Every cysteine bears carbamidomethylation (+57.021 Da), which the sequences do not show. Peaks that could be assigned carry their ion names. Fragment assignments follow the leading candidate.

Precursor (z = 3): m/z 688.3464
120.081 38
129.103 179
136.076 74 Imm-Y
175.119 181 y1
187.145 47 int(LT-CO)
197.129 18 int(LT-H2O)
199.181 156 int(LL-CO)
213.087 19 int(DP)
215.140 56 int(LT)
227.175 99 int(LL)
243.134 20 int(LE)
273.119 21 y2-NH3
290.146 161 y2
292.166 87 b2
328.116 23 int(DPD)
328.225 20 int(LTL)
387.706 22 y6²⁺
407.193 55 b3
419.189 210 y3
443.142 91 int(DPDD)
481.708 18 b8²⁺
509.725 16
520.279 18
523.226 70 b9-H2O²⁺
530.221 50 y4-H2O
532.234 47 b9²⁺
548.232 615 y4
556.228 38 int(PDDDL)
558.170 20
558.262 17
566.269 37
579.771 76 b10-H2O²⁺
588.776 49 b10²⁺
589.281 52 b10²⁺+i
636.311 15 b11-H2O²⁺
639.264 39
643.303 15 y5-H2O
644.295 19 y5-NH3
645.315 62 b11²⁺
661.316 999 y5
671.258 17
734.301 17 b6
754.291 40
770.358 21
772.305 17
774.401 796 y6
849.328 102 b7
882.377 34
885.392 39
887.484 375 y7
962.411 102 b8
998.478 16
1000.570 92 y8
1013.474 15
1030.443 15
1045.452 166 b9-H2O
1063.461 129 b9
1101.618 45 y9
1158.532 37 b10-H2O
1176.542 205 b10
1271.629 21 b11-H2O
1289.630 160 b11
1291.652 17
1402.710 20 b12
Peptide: YKDPDDDLTLLILEEDR (fairly confident)
Mods: none | Molecular formula: C90H143N21O34 | Theoretical neutral mass: 2062.0106 Da | Precursor mass error: +3.3 ppm | Intensity explained: 91% | Bonds covered: 13 of 16 | Protein: Telomerase-binding protein EST1A (SMG6, Q86US8) | Position in protein: 1079-1095 | Neutral mass: 2062.017 Da

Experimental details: Source species: Homo sapiens. These are HCD spectra.